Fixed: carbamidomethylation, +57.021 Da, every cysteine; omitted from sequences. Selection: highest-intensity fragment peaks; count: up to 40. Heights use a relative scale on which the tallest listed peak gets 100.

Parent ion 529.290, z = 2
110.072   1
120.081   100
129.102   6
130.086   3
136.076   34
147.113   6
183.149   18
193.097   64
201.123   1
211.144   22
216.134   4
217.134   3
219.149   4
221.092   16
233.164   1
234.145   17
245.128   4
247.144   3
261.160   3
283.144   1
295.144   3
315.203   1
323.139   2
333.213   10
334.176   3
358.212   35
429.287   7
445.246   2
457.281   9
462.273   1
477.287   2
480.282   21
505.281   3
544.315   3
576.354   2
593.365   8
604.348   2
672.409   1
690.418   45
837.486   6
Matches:
1. GYFPIFVSK	99%
Mods: none
Formula: C54H76N10O12
Backbone bonds with an ion: 7 of 8
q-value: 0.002
Observed mass: 1056.565 Da
Termini: one end was not made by the enzyme
Order not fixed by the main ion series: G1-Y2
Matched peaks:
110.072   1 "none"
120.081   100 "imm(F)"
129.102   6 "y1-H2O"
130.086   3 "y1-NH3"
136.076   34 "imm(Y)"
147.113   6 "y1"
183.149   18 "int PI-CO"
193.097   64 "a2"
201.123   1 "none"
211.144   22 "int PI"
216.134   4 "y2-H2O"
217.134   3 "int FP-CO"
219.149   4 "int FV-CO"
221.092   16 "b2"
233.164   1 "int IF-CO"
234.145   17 "y2"
245.128   4 "int FP"
247.144   3 "int FV"
261.160   3 "int IF"
283.144   1 "none"
295.144   3 "none"
315.203   1 "y3-H2O"
323.139   2 "none"
333.213   10 "y3"
334.176   3 "int FVS"
358.212   35 "int FPI"
429.287   7 "none"
445.246   2 "none"
457.281   9 "int PIFV"
462.273   1 "y4-H2O"
477.287   2 "none"
480.282   21 "y4"
505.281   3 "int FPIF"
544.315   3 "int PIFVS"
576.354   2 "none"
593.365   8 "y5"
604.348   2 "none"
672.409   1 "y6-H2O"
690.418   45 "y6"
837.486   6 "y7"

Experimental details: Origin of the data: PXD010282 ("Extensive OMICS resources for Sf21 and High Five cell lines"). The study's record names Spodoptera frugiperda and Trichoplusia ni. The sample: strain: Sf21; material: cells; extract: tryptic peptides, high pH reversed-phase prefractionated; method: MaxQuant Andromeda peak list, HCD FTMS. Proteolysis was carried out with trypsin. Fragments with a clear isotope pattern were recalculated as singly charged ions.